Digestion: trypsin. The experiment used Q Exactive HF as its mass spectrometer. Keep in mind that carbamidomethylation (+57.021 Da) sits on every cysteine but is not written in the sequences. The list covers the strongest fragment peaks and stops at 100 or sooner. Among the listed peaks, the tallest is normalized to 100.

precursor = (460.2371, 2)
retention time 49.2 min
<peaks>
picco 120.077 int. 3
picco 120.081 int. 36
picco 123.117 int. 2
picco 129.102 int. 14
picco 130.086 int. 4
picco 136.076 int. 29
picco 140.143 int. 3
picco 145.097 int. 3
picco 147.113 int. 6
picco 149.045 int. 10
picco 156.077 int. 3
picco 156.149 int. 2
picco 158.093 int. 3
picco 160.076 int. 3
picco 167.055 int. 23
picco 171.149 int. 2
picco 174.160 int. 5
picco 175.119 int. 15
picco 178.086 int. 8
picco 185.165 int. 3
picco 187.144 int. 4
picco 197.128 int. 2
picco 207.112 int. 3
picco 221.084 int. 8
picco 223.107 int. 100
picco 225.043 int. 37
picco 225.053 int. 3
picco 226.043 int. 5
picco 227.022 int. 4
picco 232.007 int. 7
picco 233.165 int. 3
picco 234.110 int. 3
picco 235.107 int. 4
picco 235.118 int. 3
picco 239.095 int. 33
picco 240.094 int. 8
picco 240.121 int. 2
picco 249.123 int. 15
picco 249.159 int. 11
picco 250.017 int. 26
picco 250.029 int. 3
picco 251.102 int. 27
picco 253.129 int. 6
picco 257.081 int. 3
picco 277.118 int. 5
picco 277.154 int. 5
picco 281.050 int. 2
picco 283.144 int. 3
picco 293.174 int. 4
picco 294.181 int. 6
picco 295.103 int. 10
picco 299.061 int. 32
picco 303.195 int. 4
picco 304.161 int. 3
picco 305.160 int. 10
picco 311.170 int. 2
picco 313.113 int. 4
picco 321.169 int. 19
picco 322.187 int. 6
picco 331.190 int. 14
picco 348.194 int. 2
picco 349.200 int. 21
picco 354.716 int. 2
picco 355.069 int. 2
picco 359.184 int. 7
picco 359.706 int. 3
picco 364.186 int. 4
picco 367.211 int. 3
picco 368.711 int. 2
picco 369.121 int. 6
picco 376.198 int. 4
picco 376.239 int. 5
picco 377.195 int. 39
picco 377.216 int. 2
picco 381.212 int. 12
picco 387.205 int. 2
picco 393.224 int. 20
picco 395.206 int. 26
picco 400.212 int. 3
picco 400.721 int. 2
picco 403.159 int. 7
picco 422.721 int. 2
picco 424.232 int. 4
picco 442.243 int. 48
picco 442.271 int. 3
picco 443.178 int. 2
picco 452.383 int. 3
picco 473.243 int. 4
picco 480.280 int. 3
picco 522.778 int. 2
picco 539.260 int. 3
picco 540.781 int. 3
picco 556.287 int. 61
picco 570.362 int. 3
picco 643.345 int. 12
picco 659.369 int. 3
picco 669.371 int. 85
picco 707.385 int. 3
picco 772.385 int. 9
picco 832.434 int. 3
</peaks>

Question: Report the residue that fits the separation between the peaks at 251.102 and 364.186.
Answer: Difference 113.084, in line with leucine or isoleucine (L/I) (residue mass 113.084).

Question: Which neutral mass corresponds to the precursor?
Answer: 918.460 Da = 2 × (m/z − 1.00728).

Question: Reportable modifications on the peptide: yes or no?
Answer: None to report.

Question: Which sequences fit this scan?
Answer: SYLYAFR
Probability: 99%

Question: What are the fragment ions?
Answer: a2 at 223.107; y5 at 669.371; y4 at 556.287; F immonium at 120.081; Y immonium at 136.076; b2 at 251.102; y3 at 393.224; y1 at 175.119; y2-NH3 at 305.160; y2 at 322.187; y3-NH3 at 376.198; b3 at 364.186; y4-NH3 at 539.260; y1-NH3 at 158.093; y6 at 832.434; LYA internal at 348.194

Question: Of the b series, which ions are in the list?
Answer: b2 and b3.

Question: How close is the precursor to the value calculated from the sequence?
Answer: Expected m/z 460.2373; deviation -0.3 ppm.

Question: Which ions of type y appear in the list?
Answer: y1, y2, y3, y4, y5 and y6.